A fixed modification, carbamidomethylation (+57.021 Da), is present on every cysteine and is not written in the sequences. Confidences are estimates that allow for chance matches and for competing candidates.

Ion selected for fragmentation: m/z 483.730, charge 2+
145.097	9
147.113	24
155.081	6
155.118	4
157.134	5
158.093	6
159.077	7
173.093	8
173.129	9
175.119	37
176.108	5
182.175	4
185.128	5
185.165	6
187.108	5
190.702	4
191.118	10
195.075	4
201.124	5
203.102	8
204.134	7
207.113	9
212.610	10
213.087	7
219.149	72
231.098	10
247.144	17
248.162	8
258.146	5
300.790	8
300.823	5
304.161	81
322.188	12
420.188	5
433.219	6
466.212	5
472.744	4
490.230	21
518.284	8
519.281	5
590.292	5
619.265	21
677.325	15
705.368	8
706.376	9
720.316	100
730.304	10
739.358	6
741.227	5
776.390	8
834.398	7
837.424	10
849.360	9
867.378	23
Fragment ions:
mz,ion
175.119,y1
304.161,y2
490.230,y4
619.265,y5
720.316,y6
867.378,y7
247.144,b2
158.093,y1-NH3
219.149,a2
203.102,internal TE-CO
213.087,internal TE-H2O
231.098,internal TE
Sequence: VFTEADER
Confidence in the match: 0.99
Alternative assignments: n/a
PTMs: none
Explained intensity: 57%
Bond coverage: 6 of 7
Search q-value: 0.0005
Organism: Rattus norvegicus
Neutral mass: 965.445 Da
Residues the ladder does not order: A5-D6

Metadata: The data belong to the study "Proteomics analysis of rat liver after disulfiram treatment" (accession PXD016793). Taxonomy: Rattus norvegicus. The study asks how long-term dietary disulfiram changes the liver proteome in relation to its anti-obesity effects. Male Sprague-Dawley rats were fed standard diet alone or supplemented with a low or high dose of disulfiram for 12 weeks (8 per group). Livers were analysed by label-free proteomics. Proteins were cut into peptides with trypsin. The mass spectrometer used was Q Exactive, with HCD as the fragmentation method.